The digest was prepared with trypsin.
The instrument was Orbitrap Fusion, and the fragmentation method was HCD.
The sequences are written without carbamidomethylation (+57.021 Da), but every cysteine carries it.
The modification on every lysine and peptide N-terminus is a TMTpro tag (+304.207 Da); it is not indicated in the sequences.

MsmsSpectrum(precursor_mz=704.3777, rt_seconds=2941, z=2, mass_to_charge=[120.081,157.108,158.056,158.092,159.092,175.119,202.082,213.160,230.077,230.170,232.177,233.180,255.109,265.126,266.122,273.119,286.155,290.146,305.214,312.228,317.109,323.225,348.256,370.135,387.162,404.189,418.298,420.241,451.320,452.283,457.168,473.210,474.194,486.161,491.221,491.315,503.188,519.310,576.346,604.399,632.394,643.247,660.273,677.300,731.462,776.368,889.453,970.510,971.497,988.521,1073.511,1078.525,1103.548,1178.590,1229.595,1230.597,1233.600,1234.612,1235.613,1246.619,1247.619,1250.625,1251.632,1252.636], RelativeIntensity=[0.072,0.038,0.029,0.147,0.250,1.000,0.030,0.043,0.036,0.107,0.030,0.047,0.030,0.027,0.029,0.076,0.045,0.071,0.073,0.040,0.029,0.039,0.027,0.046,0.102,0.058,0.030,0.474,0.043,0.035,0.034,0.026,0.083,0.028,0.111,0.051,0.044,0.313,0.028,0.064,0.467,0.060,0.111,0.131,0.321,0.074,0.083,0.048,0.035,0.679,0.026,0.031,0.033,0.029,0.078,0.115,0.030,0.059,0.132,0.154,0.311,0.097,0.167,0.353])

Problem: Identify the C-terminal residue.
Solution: Arginine (R)

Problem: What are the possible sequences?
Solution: DVLVWSNDR
How sure: 0.99

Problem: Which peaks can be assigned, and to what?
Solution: 175.119: y1; 290.146: y2; 404.189: y3; 491.221: y4; 677.300: y5; 776.368: y6; 889.453: y7; 988.521: y8; 420.241: b1; 519.310: b2; 632.394: b3; 731.462: b4; 157.108: y1-H2O; 158.092: y1-NH3; 273.119: y2-NH3; 387.162: y3-NH3; 473.210: y4-H2O; 474.194: y4-NH3; 660.273: y5-NH3; 970.510: y8-H2O; 971.497: y8-NH3; 491.315: a2; 604.399: a3; 202.082: int. SN; 213.160: int. VL; 230.077: int. ND; 286.155: int. VW; 312.228: int. VLV; 317.109: int. SND; 503.188: int. WSND; 159.092: imm W; 305.214: tag ion